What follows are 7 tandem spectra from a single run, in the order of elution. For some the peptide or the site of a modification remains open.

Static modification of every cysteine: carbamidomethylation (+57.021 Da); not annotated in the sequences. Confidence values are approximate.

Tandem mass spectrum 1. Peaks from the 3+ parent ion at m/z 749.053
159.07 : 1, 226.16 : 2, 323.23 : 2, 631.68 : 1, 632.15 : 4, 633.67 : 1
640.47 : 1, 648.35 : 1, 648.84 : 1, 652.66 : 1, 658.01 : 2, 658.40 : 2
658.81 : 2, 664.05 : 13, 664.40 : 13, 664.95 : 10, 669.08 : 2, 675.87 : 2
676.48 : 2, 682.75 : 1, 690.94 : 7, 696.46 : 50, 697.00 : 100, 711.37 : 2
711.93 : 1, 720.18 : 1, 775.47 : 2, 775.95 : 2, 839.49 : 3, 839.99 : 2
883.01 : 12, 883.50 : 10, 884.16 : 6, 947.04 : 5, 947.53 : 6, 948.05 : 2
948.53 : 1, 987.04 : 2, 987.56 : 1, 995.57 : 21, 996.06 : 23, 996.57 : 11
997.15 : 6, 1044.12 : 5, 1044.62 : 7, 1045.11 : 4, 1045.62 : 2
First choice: SAPPKSQQAGPRQQQQQAGPR
Estimated probability: 90%
Alternative assignments: nothing close
Molecular formula: C92H153N35O31
Monoisotopic mass: 2244.1472 Da
Species: Chlamydomonas reinhardtii
Assigned peaks:
- 664.05: y18+++
- 675.87: y12++
- 696.46: b7
- 839.49: y15++
- 883.01: y16++
- 947.04: y17++
- 995.57: y18++
- 1044.12: y19++

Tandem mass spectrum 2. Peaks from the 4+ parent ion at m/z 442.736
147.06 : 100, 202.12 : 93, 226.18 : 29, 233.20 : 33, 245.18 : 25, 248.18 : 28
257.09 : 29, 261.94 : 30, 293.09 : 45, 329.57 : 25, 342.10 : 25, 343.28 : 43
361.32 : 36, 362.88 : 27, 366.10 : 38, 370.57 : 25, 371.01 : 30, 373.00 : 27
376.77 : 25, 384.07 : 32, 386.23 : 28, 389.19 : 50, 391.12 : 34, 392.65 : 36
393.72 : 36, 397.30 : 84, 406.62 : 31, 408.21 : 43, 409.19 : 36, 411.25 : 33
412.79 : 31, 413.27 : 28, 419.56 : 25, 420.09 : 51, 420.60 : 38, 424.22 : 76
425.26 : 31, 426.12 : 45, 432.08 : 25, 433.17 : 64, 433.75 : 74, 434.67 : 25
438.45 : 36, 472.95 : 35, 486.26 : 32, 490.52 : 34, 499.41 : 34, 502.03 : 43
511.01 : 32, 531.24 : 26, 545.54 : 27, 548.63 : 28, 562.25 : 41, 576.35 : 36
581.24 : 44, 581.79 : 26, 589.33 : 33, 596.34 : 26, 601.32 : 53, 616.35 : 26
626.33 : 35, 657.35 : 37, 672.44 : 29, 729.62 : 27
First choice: not identified

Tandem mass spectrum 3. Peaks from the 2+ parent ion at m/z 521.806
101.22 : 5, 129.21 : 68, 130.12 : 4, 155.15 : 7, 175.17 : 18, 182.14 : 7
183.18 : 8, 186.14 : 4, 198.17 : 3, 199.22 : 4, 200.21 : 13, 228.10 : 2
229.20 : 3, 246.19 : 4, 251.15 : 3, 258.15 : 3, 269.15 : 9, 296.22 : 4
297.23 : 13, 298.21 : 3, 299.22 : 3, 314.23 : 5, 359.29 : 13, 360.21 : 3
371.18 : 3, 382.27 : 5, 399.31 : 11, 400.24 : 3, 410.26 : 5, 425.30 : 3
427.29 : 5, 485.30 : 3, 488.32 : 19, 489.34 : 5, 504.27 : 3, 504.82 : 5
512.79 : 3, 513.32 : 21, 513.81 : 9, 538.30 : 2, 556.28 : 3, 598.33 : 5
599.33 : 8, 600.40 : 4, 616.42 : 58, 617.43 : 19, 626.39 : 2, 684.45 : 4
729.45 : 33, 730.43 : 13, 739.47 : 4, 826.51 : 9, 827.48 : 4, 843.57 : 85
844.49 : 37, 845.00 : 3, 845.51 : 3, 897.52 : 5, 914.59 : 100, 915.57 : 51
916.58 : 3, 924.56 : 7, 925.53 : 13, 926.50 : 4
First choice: KANIQELAR
Estimated probability: 99%
Alternative assignments: nothing close
Molecular formula: C44H79N15O14
Monoisotopic mass: 1041.5931 Da
Species: Chlamydomonas reinhardtii
Assigned peaks:
- 101.22: a1
- 175.17: y1
- 182.14: b2-H2O
- 183.18: b2-NH3
- 200.21: b2
- 228.10: y2-H2O
- 229.20: y2-NH3
- 246.19: y2
- 296.22: b3-H2O
- 297.23: b3-NH3
- 314.23: b3
- 359.29: y3
- 360.21: y3 iso1
- 399.31: a4 or b7++
- 410.26: b4-NH3
- 427.29: b4
- 488.32: y4
- 489.34: y4 iso1
- 538.30: b5-NH3
- 598.33: y5-H2O
- 599.33: y5-NH3
- 600.40: y5-NH3 iso1
- 616.42: y5
- 617.43: y5 iso1
- 684.45: b6
- 729.45: y6
- 730.43: y6 iso1
- 826.51: y7-NH3
- 827.48: y7-NH3 iso1
- 843.57: y7
- 844.49: y7 iso1
- 897.52: y8-NH3
- 914.59: y8
- 915.57: y8 iso1

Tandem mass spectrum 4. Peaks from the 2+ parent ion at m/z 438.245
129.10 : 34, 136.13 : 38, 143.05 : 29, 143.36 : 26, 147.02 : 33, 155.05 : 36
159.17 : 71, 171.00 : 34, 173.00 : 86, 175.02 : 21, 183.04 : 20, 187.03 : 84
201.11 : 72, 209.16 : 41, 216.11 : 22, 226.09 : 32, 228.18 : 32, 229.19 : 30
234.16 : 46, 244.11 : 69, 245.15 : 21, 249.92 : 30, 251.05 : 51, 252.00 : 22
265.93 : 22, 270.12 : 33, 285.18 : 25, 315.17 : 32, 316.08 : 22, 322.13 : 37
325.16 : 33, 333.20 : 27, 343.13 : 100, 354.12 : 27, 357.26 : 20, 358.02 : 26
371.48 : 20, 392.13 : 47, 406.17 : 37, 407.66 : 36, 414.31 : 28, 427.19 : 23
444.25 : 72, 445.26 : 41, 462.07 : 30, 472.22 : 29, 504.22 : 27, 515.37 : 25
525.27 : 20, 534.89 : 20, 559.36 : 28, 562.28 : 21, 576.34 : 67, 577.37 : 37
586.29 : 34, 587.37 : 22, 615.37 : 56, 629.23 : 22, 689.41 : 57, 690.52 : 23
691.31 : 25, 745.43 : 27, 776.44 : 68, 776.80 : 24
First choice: VSINEVSK
Estimated probability: 99%
Alternative assignments: nothing close
Molecular formula: C37H66N10O14
Monoisotopic mass: 874.4760 Da
Species: Chlamydomonas reinhardtii
Assigned peaks:
- 129.10: y1-H2O
- 147.02: y1
- 159.17: a2
- 187.03: b2
- 216.11: y2-H2O
- 234.16: y2
- 333.20: y3
- 414.31: b4
- 525.27: b5-H2O
- 576.34: y5
- 689.41: y6
- 690.52: y6 iso1
- 776.44: y7

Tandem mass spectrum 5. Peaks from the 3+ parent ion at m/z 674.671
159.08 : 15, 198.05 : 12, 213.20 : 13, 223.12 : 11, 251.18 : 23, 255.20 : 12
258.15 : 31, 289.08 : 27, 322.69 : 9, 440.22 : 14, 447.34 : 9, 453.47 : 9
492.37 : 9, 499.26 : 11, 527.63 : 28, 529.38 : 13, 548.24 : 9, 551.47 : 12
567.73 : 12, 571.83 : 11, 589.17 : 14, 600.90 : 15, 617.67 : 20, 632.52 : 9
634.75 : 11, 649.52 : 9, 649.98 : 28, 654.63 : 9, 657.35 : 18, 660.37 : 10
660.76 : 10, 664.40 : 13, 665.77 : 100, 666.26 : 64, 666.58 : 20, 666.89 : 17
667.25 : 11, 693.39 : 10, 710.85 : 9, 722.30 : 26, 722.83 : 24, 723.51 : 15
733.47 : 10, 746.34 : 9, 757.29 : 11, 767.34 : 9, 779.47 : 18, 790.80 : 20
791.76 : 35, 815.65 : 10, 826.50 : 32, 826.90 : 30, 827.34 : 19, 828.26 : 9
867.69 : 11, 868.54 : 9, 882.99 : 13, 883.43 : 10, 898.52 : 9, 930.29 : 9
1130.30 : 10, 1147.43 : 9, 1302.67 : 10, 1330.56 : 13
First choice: SAVIAHLPSAAEEADRDGGR
Estimated probability: 99%
Alternative assignments: nothing close
Molecular formula: C83H136N28O31
Monoisotopic mass: 2020.9926 Da
Species: Chlamydomonas reinhardtii
Assigned peaks:
- 159.08: b2
- 258.15: b3
- 289.08: y3
- 589.17: y17+++
- 617.67: y12++
- 664.40: a7
- 665.77: y13++
- 722.30: y14++
- 746.34: y7
- 790.80: y15++
- 826.50: y16++
- 867.69: b17++
- 882.99: y17++
- 1147.43: b12
- 1330.56: y13

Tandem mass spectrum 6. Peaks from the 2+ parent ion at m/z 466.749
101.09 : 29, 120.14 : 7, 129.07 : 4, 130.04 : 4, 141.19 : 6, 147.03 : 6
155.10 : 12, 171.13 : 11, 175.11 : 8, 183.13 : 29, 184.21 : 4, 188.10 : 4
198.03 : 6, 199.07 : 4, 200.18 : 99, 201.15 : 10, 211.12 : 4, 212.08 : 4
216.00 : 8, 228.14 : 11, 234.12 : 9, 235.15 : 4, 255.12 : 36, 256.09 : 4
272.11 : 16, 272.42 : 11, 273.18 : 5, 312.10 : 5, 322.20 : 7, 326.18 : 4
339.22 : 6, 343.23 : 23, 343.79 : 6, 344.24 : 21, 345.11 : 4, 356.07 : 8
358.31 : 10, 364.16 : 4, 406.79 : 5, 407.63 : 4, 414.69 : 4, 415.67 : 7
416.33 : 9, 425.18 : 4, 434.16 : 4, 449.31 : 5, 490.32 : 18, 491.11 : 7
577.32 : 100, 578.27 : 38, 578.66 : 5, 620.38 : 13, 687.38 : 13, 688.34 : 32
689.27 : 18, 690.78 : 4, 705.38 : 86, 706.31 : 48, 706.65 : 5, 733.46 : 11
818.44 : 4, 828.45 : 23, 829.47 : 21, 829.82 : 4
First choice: NLQSFAPR
Estimated probability: 99%
Alternative assignments: nothing close
Molecular formula: C41H65N13O12
Monoisotopic mass: 931.4876 Da
Species: Chlamydomonas reinhardtii
Assigned peaks:
- 120.14: F immonium
- 175.11: y1
- 200.18: a2
- 211.12: b2-NH3
- 228.14: b2
- 255.12: y2-NH3
- 272.11: y2
- 326.18: y3-NH3
- 339.22: b3-NH3
- 343.23: y3
- 356.07: b3
- 425.18: b4-H2O
- 490.32: y4
- 577.32: y5
- 578.27: y5 iso1
- 687.38: y6-H2O
- 688.34: y6-NH3
- 689.27: y6-NH3 iso1
- 705.38: y6
- 706.31: y6 iso1
- 818.44: y7

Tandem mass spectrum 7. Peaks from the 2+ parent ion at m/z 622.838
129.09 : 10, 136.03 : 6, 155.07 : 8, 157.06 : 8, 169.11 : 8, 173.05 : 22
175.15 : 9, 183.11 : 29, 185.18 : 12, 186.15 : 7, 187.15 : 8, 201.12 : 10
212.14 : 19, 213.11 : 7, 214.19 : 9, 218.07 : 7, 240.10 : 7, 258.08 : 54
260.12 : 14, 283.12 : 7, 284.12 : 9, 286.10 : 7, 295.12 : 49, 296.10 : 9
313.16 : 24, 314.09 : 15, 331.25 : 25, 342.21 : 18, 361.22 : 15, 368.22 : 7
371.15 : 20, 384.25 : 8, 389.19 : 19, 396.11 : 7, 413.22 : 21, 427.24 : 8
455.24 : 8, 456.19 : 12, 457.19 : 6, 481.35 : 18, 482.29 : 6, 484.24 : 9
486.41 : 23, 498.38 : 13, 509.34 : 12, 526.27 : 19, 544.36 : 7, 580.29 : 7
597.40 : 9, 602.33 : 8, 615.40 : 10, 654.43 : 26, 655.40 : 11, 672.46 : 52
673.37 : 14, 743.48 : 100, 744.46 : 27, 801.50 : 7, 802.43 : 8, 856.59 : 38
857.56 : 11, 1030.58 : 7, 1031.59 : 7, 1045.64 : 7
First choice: EAGMIAGANVLAK
Estimated probability: 99%
Alternative assignments: nothing close
Molecular formula: C53H93N15O17S
Monoisotopic mass: 1243.6595 Da
Species: Chlamydomonas reinhardtii
Assigned peaks:
- 129.09: y1-H2O
- 173.05: a2
- 183.11: b2-H2O
- 201.12: b2
- 218.07: y2
- 240.10: b3-H2O
- 258.08: b3
- 331.25: y3
- 361.22: a4
- 371.15: b4-H2O
- 389.19: b4
- 413.22: y4-NH3
- 484.24: b5-H2O
- 544.36: y5
- 597.40: y6-H2O
- 602.33: a7
- 615.40: y6
- 654.43: y7-H2O
- 672.46: y7
- 673.37: y7 iso1
- 743.48: y8
- 744.46: y8 iso1
- 856.59: y9
- 857.56: y9 iso1

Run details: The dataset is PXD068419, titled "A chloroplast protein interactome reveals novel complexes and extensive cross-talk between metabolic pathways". The material is from Chlamydomonas reinhardtii. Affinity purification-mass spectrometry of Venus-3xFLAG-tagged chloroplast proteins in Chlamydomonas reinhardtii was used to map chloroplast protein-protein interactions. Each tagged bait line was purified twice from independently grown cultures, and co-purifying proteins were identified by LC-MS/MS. Cryo-ground cells, digitonin solubilization, anti-FLAG magnetic bead pull-down with 3xFLAG peptide elution, short SDS-PAGE, in-gel trypsin digestion; nanoLC C18 30-min gradient, Orbitrap Fusion Lumos DDA positive mode, HCD ion-trap MS2. Sample conditions: material: cells; genotype: expressing Venus-3xFLAG-tagged chloroplast protein; treatment: anti-FLAG affinity purification; medium: TP medium, air bubbling, 150 umol photons m-2 s-1 light; extract: FLAG pull-down eluate, in-gel tryptic digest. Enzyme used for proteolysis: trypsin. Measurements were performed with Orbitrap Fusion Lumos as the instrument. Expect fragment mass errors of up to 0.5 m/z.